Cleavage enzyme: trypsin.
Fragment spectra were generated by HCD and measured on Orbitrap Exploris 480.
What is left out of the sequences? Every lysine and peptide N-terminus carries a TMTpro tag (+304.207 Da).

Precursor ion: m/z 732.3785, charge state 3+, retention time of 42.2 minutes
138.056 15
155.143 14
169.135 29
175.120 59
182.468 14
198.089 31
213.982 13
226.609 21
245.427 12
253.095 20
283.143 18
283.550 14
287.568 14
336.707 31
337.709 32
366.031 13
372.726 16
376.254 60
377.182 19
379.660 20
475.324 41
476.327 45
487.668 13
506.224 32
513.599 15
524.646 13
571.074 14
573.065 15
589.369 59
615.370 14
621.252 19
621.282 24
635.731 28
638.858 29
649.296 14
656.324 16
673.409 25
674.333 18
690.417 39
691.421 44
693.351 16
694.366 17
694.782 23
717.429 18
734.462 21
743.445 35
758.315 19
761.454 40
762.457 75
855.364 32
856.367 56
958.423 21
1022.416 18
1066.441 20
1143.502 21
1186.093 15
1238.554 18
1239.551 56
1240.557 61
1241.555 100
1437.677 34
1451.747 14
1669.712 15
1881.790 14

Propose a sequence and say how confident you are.
AVNTAPVPGQTPHDESDR, 0.99

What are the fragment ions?
376.25 = b1, 175.12 = y1, 589.37 = b3, 475.32 = b2, 761.45 = b5, 690.42 = b4, 743.45 = b5-H2O, 506.22 = y4, 855.36 = y7, 379.66 = y6^2+, 377.18 = y3, 621.25 = y5, 758.32 = y6, 1238.55 = y11, 283.14 = int PGQ